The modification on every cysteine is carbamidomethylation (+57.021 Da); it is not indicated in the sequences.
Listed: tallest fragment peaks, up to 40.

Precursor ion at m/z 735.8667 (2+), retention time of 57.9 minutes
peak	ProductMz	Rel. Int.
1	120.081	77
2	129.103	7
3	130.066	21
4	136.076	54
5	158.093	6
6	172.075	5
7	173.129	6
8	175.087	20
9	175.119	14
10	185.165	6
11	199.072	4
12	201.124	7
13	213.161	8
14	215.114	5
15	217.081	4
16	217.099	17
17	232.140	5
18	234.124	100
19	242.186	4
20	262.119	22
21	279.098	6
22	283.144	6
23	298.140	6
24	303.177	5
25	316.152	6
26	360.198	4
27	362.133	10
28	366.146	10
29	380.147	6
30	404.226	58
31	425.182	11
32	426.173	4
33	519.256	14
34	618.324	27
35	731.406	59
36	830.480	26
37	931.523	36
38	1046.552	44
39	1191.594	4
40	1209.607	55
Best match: NFYDTVIVDTAGR (confidence 99%)
Modifications: none
Elemental formula: C65H99N17O22
Theoretical neutral mass: 1469.7151 Da
Precursor mass error: +2.6 ppm
Cleavages seen: 11 of 12
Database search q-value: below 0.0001
Peak identities: imm. F (120.081), imm. Y (136.076), y1-17 (158.093), internal TV-28 (173.129), y1 (175.119), internal VI-28 (185.165), internal DT-18 (199.072), internal TV (201.124), internal VI (213.161), y2-17 (215.114), internal DT (217.081), y2 (232.140), a2 (234.124), b2 (262.119), internal YD (279.098), internal DTV-18 (298.140), y3 (303.177), internal DTV (316.152), internal YDT-18 (362.133), internal YDT (380.147), y4 (404.226), b3 (425.182), y5 (519.256), y6 (618.324), y7 (731.406), y8 (830.480), y9 (931.523), y10 (1046.552), y11-18 (1191.594), y11 (1209.607)

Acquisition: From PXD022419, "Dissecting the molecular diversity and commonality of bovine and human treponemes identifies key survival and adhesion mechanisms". Protease for the digest: trypsin. Analysis was carried out on Q Exactive.